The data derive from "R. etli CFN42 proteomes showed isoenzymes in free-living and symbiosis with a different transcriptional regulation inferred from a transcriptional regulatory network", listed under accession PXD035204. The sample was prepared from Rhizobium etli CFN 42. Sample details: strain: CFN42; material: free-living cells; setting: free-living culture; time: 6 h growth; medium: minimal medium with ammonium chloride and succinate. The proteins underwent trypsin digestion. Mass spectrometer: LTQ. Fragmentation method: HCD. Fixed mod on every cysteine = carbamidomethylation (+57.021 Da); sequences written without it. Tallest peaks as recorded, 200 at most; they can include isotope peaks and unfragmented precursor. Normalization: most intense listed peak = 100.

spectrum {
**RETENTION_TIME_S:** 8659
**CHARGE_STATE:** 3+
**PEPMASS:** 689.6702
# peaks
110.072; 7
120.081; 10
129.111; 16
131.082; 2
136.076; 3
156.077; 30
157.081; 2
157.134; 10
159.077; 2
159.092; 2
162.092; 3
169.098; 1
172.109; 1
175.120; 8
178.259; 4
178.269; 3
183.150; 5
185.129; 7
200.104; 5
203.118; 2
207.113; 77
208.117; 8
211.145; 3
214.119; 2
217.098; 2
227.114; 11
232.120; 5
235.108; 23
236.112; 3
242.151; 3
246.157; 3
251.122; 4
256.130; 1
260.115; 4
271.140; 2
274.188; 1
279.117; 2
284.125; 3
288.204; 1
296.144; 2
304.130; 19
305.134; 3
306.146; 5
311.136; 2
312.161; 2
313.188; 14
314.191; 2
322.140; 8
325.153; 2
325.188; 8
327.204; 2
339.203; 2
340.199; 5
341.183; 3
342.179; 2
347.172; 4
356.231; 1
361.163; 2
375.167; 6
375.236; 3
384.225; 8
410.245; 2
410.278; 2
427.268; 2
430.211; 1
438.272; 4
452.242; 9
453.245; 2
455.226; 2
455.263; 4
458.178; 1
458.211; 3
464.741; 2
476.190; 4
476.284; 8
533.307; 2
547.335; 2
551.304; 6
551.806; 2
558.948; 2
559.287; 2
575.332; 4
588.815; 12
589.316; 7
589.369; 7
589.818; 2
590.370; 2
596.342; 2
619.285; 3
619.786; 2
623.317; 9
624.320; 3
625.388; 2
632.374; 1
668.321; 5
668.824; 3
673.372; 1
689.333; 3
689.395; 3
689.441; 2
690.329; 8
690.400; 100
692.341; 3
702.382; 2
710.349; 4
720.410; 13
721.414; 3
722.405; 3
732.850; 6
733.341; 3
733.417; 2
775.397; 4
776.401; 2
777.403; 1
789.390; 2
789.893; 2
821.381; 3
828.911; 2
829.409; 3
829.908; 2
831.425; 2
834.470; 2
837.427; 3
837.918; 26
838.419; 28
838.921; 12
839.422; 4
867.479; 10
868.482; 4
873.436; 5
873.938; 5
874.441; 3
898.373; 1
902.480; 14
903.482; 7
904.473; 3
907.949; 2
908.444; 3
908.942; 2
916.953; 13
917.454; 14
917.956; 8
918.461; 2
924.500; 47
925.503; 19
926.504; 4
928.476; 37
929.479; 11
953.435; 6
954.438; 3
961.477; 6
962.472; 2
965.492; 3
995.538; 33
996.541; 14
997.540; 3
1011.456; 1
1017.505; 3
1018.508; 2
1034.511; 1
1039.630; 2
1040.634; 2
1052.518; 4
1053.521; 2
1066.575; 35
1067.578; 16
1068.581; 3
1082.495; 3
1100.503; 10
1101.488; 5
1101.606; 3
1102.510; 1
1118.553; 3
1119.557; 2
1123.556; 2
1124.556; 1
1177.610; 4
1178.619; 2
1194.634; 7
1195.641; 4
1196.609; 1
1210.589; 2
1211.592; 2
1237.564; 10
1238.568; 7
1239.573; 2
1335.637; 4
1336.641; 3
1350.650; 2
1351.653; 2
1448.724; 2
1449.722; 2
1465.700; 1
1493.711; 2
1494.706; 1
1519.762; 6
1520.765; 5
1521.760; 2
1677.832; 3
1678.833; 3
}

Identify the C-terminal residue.
H (histidine).

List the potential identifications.
SFSAPINLHFDQSPADLAH (confidence 0.99)

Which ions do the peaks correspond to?
- 110.072: immonium H
- 120.081: immonium F
- 156.077: y(1)
- 157.081: y(1) iso1
- 207.113: a(2)
- 208.117: a(2) iso1
- 217.098: b(2)-H2O
- 227.114: y(2)
- 235.108: b(2)
- 236.112: b(2) iso1
- 256.130: internal SAP
- 284.125: internal PAD
- 304.130: b(3)-H2O
- 305.134: b(3)-H2O iso1
- 306.146: internal FSA
- 312.161: y(6)^2+
- 322.140: b(3)
- 325.188: internal PIN
- 340.199: y(3)
- 375.167: b(4)-H2O
- 438.272: internal PINL
- 455.226: y(4)
- 575.332: internal PINLH
- 619.285: y(11)^2+
- 619.786: y(11)^2+ iso1
- 623.317: y(6)
- 624.320: y(6) iso1
- 692.341: y(7)-H2O
- 710.349: y(7)
- 722.405: internal PINLHF
- 732.850: y(13)^2+
- 789.390: y(14)^2+
- 789.893: y(14)^2+ iso1
- 821.381: y(8)-NH3
- 828.911: y(15)-H2O^2+
- 829.409: y(15)-NH3^2+
- 829.908: y(15)-NH3^2+ iso1
- 837.918: y(15)^2+
- 838.419: y(15)^2+ iso1
- 838.921: y(15)^2+ iso2
- 839.422: y(15)^2+ iso3
- 873.436: y(16)^2+
- 873.938: y(16)^2+ iso1
- 874.441: y(16)^2+ iso2
- 907.949: y(17)-H2O^2+
- 908.444: y(17)-NH3^2+
- 908.942: y(17)-NH3^2+ iso1
- 916.953: y(17)^2+
- 917.454: y(17)^2+ iso1
- 917.956: y(17)^2+ iso2
- 918.461: y(17)^2+ iso3
- 953.435: y(9)
- 954.438: y(9) iso1
- 1082.495: y(10)-H2O
- 1100.503: y(10)
- 1237.564: y(11)
- 1238.568: y(11) iso1
- 1239.573: y(11) iso2
- 1350.650: y(12)
- 1351.653: y(12) iso1

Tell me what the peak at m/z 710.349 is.
The peak at m/z 710.349 is assigned to y(7), which represents the last 7 residues (SPADLAH), charge 1+.

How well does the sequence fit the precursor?
Error +1.5 ppm vs. calculated m/z 689.6692.

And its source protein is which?
Aminopeptidase N (pepN, Q2KAN3), residues 544 to 562.